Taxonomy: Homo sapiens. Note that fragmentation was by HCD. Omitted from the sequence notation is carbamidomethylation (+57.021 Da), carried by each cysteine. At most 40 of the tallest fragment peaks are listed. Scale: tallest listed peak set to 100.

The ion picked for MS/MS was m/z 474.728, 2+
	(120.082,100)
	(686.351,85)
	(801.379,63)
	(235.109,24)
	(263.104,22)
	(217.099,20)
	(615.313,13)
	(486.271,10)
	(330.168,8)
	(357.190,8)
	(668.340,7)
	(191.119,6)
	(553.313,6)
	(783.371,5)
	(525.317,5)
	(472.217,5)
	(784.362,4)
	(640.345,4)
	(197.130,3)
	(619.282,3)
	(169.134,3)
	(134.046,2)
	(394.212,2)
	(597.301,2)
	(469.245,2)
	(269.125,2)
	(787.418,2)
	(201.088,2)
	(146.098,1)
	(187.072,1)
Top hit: FDAERPVD
Estimated confidence: 99%
Matched intensity: 88%
From protein: Nuclear receptor coactivator 5 (NCOA5, Q9HCD5)
Species: Homo sapiens
Measured neutral mass: 947.441 Da
Matched peaks:
- imm(F), 120.082
- y1, 134.046
- internal PV-CO, 169.134
- internal DA, 187.072
- internal PV, 197.130
- internal AE, 201.088
- a2, 235.109
- b2, 263.104
- y3, 330.168
- internal AER, 357.190
- y4-NH3, 469.245
- internal DAER, 472.217
- y4, 486.271
- y5-H2O, 597.301
- y5, 615.313
- b5, 619.282
- y6-H2O, 668.340
- y6, 686.351
- y7-H2O, 783.371
- y7, 801.379